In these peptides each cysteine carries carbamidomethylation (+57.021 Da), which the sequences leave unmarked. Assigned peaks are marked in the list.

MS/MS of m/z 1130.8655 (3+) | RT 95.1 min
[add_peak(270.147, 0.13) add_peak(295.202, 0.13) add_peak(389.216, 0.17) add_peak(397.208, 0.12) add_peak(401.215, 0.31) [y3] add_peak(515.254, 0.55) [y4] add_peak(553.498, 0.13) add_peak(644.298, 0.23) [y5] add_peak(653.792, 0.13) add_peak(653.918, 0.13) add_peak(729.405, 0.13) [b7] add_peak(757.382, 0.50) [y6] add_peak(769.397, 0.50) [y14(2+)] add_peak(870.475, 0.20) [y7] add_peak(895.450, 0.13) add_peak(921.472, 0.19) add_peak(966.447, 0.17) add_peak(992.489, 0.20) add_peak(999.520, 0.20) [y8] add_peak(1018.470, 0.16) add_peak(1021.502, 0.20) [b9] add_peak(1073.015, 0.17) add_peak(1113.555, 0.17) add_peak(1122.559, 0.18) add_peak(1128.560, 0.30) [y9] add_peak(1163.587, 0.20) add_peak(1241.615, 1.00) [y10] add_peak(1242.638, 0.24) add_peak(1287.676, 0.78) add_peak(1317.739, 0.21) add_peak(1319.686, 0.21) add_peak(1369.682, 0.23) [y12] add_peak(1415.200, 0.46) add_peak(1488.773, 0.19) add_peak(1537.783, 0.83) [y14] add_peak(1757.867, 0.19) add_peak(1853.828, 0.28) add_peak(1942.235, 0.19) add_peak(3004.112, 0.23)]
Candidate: KMAVDALEYDESAEDANPAGALEEILENPER as its M+1 isotope, 85%
Formula: C143H225N37O56S
Calculated mass: 3388.5617 Da
Intensity explained: 49%
Bonds covered: 12 of 30
Order not fixed by the main ion series: K1-L7, E8-Y9, D10-N17, P18-A19, G20-A21, P29-R31

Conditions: The sample under study is from Homo sapiens. Experimental condition: material: lung tissue; clinical group: lung adenocarcinoma tumor; method: nanoLC-MS/MS, Q Exactive Plus, data-dependent, label-free. Digest: trypsin. Fragmentation was carried out by HCD.